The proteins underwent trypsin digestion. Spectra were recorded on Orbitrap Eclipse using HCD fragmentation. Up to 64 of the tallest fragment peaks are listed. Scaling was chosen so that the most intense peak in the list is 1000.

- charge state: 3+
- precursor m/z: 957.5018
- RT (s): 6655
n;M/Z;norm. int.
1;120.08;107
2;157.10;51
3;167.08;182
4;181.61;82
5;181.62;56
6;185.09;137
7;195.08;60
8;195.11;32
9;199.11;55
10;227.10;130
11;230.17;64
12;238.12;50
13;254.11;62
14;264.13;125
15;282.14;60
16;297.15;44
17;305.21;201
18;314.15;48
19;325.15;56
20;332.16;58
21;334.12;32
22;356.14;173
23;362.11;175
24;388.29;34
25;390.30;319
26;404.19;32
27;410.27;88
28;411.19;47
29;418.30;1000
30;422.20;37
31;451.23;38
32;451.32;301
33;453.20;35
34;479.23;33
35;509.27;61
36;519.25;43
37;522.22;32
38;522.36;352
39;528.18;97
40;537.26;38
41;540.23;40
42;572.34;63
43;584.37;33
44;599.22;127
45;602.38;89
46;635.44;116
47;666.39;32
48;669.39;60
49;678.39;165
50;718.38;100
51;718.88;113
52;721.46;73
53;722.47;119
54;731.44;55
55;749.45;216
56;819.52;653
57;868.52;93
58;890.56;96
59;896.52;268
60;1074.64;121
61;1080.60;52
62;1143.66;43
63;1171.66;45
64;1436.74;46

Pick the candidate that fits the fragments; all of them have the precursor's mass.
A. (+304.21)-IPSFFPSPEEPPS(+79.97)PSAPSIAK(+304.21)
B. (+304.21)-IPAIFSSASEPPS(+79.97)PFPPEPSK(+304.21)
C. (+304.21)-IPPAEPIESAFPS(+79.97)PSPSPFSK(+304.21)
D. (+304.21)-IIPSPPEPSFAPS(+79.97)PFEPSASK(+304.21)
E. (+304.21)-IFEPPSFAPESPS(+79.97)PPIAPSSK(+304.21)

(+304.21)-IPSFFPSPEEPPS(+79.97)PSAPSIAK(+304.21), candidate A. Matched b and y ions by option: 14 for A, 2 for B, 2 for C, 2 for D and 2 for E.

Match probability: 0.98
Peak assignments:
b1 418.30
y5 819.52
y2 522.36
a1 390.30
y1 451.32
b5 896.52
b4 749.45
intact tag 305.21
PS-H2O internal 167.08
PPS(+79.97) internal 362.11
PEE internal 356.14
PS internal 185.09
PE internal 227.10
PSP-H2O internal 264.13
y8 1074.64
y4 722.47
y3 635.44
y11++ isotope 718.88
immonium F 120.08
y11++ 718.38
y6 890.56
a5 868.52
b3 602.38
y5++ 410.27
a4 721.46
y9-H3PO4++ 572.34
y11-H3PO4++ 669.39
PSP internal 282.14
PSF internal 332.16
PE-CO internal 199.11
b4-H2O 731.44
b7 1080.60
PS-CO internal 157.10
PSF-H2O internal 314.15
PSPE internal 411.19
y9-H3PO4 1143.66
PSPEE internal 540.23
PEEP internal 453.20
PSFF internal 479.23
b3-H2O 584.37
PP internal 195.11